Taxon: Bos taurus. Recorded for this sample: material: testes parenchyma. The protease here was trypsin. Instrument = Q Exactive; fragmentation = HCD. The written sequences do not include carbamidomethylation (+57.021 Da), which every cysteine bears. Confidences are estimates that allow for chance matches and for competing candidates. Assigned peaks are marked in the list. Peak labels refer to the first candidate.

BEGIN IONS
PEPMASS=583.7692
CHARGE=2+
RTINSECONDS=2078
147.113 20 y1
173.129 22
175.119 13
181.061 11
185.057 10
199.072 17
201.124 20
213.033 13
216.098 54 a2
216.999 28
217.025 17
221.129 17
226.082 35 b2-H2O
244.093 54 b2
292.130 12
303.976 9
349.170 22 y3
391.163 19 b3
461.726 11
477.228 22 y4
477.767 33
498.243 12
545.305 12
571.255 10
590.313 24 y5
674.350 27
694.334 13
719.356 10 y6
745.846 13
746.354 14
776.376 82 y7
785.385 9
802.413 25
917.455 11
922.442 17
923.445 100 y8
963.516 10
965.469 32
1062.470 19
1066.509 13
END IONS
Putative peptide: NEFGEIQSDK
Assignment confidence: 0.99
Could also be: nothing close
Formula: C49H75N13O20
Theoretical neutral mass: 1165.5251 Da
Precursor mass error: -1.1 ppm
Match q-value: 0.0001
Protein: Protein-glutamine gamma-glutamyltransferase 2 (TGM2, P51176)
Position in protein: 318-327
Order taken from the database: N1-E2, S8-D9
Probably mixed in: VTYQELQER (2+, m/z 583.30): y1 175.119, b2 201.124, y4 545.305, y5 674.350, y7 965.469, y8 1066.509